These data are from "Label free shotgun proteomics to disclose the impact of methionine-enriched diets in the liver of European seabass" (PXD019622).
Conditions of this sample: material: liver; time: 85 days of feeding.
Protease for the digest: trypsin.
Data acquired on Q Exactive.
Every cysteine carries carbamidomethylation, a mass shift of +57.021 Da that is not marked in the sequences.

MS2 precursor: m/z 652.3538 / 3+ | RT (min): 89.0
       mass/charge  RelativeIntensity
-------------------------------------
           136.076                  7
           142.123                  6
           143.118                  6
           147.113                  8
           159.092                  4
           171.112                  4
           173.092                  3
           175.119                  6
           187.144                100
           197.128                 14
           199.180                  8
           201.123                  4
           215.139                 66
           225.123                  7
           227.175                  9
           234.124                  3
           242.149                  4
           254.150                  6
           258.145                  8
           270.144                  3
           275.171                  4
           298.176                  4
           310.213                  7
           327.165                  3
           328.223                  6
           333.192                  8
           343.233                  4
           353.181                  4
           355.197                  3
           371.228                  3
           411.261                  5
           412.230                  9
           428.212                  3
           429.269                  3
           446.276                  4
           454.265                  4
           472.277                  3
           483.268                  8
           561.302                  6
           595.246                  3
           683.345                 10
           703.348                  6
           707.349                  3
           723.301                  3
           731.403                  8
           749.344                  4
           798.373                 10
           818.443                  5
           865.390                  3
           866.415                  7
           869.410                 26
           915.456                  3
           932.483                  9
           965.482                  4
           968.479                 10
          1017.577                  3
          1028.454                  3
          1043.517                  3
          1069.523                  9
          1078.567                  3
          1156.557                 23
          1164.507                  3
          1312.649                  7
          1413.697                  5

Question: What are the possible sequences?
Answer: TLLTLTGVSTVADAEAHQK (almost certain, 99%)

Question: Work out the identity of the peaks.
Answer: {"y(1)": 147.113, "y(2)": 275.171, "y(3)": 412.230, "y(4)": 483.268, "y(6)": 683.345, "y(7)": 798.373, "y(8)": 869.410, "y(9)": 968.479, "y(10)": 1069.523, "y(11)": 1156.557, "y(13)": 1312.649, "y(14)": 1413.697, "y(14)^2": 707.349, "b(2)": 215.139, "b(3)": 328.223, "b(4)": 429.269, "y(2)-NH3": 258.145, "b(2)-H2O": 197.128, "b(3)-H2O": 310.213, "b(4)-H2O": 411.261, "a(2)": 187.144, "internal-VA-CO": 143.118, "internal-VA": 171.112, "internal-LL-CO": 199.180, "internal-TV": 201.123, "internal-LL": 227.175, "internal-LTGV": 371.228}
Likely interfering peptide: ELQNSGIDLWK/2 at m/z 651.84, with y(2) 333.192, y(3) 446.276, y(4) 561.302, y(6) 731.403, y(7) 818.443, y(8) 932.483